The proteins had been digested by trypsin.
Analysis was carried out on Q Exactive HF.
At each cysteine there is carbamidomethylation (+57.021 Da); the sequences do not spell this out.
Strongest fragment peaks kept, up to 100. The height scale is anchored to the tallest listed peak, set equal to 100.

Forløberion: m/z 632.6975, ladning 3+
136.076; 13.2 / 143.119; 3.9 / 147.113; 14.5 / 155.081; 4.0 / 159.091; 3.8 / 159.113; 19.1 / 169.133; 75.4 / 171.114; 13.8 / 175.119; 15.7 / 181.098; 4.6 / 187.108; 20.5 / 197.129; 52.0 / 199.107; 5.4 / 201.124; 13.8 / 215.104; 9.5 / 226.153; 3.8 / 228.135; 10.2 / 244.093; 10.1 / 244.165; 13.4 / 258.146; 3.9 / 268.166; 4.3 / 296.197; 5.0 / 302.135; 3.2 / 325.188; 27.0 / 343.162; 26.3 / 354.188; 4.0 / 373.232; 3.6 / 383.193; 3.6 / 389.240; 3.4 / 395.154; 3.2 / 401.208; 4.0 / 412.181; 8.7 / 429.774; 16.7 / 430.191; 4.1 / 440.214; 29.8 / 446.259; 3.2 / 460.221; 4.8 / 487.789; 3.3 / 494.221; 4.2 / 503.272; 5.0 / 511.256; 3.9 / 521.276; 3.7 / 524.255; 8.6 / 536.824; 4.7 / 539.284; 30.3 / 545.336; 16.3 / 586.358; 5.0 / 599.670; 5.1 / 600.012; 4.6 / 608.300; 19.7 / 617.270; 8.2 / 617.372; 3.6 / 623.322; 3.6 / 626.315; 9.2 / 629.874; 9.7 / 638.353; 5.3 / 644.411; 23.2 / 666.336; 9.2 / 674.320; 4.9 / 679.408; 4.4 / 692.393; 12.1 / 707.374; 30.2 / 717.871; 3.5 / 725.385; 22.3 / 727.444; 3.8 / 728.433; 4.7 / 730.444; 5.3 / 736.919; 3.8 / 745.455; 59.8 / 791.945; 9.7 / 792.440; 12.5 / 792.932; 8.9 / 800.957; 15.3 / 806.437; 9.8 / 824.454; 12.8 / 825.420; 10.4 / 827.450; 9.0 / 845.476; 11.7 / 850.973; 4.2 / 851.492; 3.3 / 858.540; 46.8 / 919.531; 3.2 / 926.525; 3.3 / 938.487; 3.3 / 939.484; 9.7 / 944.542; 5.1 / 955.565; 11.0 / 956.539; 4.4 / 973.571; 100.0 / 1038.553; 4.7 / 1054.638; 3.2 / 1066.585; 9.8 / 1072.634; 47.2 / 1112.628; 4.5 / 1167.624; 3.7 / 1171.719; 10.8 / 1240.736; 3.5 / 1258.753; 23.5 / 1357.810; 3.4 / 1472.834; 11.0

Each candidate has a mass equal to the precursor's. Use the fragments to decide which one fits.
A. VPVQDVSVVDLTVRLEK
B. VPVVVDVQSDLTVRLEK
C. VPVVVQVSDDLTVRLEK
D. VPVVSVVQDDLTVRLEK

The answer is VPVQDVSVVDLTVRLEK, option A. Series b and y, matched ions: 26 for A, 13 for B, 13 for C and 13 for D.

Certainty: 0.99
Ions assigned: 147.113 y1 | 159.113 int. VS-CO | 169.133 a2 | 187.108 int. VS | 197.129 b2 | 201.124 int. TV | 215.104 int. DV | 228.135 int. VQ | 244.093 int. QD | 258.146 y2-H2O | 296.197 b3 | 302.135 int. DVS | 325.188 int. PVQ | 343.162 int. VQD | 373.232 y6(2+) | 389.240 y3 | 429.774 y7(2+) | 430.191 int. QDVS | 440.214 int. PVQD | 521.276 b5-H2O | 536.824 y9(2+) | 539.284 b5 | 545.336 y4 | 586.358 y10(2+) | 626.315 int. PVQDVS | 629.874 y11(2+) | 638.353 b6 | 644.411 y5 | 679.408 y12(2+) | 707.374 b7-H2O | 725.385 b7 | 727.444 y6-H2O | 728.433 y6-NH3 | 736.919 y13(2+) | 745.455 y6 | 791.945 y14-H2O(2+) | 792.440 y14-NH3(2+) | 800.957 y14(2+) | 806.437 b8-H2O | 824.454 b8 | 858.540 y7 | 955.565 y8-H2O | 956.539 y8-NH3 | 973.571 y8 | 1038.553 b10 | 1054.638 y9-H2O | 1072.634 y9 | 1171.719 y10 | 1240.736 y11-H2O | 1357.810 y12 | 1472.834 y13